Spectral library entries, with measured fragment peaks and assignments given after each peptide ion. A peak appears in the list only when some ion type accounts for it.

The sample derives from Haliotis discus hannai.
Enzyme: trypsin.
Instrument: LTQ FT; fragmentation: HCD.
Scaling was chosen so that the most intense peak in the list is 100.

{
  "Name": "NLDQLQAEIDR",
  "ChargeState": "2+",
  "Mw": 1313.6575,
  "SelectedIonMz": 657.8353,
  "mz_array": [158.092, 175.119, 200.139, 201.087, 201.123, 211.107, 228.134, 229.118, 242.150, 244.093, 273.119, 290.145, 325.150, 326.134, 329.145, 343.161, 357.176, 386.203, 403.230, 532.272, 603.309, 713.357, 714.339, 731.367, 844.451, 955.483, 972.510, 1087.537],
  "intensity_array": [13, 93, 100, 5, 5, 26, 40, 7, 9, 25, 12, 11, 5, 9, 8, 13, 12, 6, 24, 14, 40, 11, 16, 33, 32, 15, 21, 32],
  "label": ["y1-NH3", "y1", "a2", "AE internal", "LD-CO internal", "b2-NH3", "b2", "LD internal", "QL internal", "DQ internal", "y2-NH3", "y2", "b3-H2O", "b3-NH3", "QAE internal", "b3", "LDQ internal", "y3-NH3", "y3", "y4", "y5", "y6-H2O", "y6-NH3", "y6", "y7", "y8-NH3", "y8", "y9"]
}
Match confidence: 99%

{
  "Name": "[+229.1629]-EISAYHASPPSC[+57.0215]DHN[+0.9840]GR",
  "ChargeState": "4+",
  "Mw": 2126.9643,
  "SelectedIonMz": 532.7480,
  "mz_array": [136.076, 158.092, 175.119, 230.170, 232.140, 242.616, 347.166, 484.226, 520.715, 759.282, 846.314, 943.364, 1040.422],
  "intensity_array": [55, 15, 40, 64, 100, 9, 16, 29, 9, 9, 10, 11, 15],
  "label": ["imm(Y)", "y1-NH3", "y1", "tag ion", "y2", "y4++", "y3", "y4", "y9++", "y6", "y7", "y8", "y9"]
}
Match confidence: 99%